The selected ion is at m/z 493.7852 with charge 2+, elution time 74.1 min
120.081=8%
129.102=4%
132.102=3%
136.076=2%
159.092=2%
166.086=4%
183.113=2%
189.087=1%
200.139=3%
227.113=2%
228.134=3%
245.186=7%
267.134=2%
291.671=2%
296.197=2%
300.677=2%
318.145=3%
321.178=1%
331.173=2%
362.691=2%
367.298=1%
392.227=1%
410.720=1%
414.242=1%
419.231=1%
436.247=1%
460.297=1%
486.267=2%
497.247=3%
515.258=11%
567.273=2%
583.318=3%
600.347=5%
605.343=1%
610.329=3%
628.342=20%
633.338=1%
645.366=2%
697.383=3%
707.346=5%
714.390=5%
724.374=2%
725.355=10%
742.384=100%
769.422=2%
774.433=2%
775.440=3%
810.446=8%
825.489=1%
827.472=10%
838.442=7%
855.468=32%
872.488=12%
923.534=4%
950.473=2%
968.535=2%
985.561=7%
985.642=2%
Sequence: SRSPSLNLL [very high, 99%]
Molecular formula: C42H75N13O14
Theoretical neutral mass: 985.5556 Da
Matched intensity: 69%
Bond coverage: 5 of 8
Protein's organism: Homo sapiens
Peaks accounted for:
* 132.102 = y1
* 200.139 = internal-LN-CO
* 227.113 = b2-NH3
* 228.134 = internal-LN
* 245.186 = y2
* 331.173 = b3
* 362.691 = b7-H2O++
* 419.231 = b8-H2O++
* 497.247 = b5-H2O
* 515.258 = b5
* 600.347 = a6
* 610.329 = b6-H2O
* 628.342 = b6
* 714.390 = a7
* 724.374 = b7-H2O
* 725.355 = b7-NH3
* 742.384 = b7
* 827.472 = a8
* 838.442 = b8-NH3
* 855.468 = b8

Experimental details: Derived from Homo sapiens. No protease digestion was performed before the peptides were measured. Acquisition was done on Orbitrap Ascend.